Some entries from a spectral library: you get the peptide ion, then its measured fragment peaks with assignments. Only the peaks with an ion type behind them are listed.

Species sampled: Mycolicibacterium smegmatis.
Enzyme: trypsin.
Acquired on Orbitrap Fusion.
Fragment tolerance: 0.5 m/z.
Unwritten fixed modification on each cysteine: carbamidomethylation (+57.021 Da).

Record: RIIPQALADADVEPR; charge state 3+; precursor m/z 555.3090
<pre>
129.2(0.49) a1
157.1(1.00) y1-H2O
175.1(0.82) y1
272.2(0.69) y2
383.3(0.31) b3
500.4(0.35) y4
608.4(0.40) b5
679.4(0.72) b6
801.4(0.53) y7
872.5(0.51) y8
</pre>
Confidence in the match: almost certain